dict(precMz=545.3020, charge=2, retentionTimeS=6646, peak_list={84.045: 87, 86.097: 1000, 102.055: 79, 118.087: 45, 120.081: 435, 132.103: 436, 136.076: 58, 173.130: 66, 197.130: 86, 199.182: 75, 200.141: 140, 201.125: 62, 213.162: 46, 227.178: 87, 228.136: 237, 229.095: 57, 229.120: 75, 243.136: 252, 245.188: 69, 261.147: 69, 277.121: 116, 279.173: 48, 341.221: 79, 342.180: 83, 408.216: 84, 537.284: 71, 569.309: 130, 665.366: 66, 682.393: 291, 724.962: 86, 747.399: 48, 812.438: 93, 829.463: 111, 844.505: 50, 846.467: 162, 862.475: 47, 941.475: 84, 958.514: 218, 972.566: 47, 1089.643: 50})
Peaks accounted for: 132.103 y1+, 261.147 y2+, 408.216 y3+, 862.475 y7+, 228.136 b2+, 341.221 b3+, 569.309 b5+, 682.393 b6+, 829.463 b7+, 958.514 b8+, 243.136 y2-H2O+, 665.366 b6-NH3+, 812.438 b7-NH3+, 941.475 b8-NH3+, 200.141 a2+, 199.182 int(LI-CO), 227.178 int(LI), 229.095 int(NN), 277.121 int(FE), 342.180 int(INN), 84.045 immonium E-H2O, 86.097 immonium L/I, 102.055 immonium E, 120.081 immonium F
Hits:
#1 NLINNIFEL | 0.99
Modified residues: none | Elemental formula: C50H80N12O15 | Calculated mass: 1088.5866 Da | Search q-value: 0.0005 | Protein's organism: Homo sapiens | Observed mass: 1088.589 Da | Residues the ladder does not order: N1-L2

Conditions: Source species: Homo sapiens. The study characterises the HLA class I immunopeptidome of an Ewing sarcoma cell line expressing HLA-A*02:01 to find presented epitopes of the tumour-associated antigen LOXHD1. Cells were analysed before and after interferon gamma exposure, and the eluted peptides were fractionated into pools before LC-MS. Experimental condition: run type: fraction series; strain: SK-N-MC expressing HLA-A*02:01; material: cells; health: Ewing sarcoma; treatment: untreated; extract: HLA class I peptides (bb7.2 immunoprecipitation); fraction: 1. No protease step here; the peptides were measured undigested. What were the spectra measured on? Orbitrap Fusion.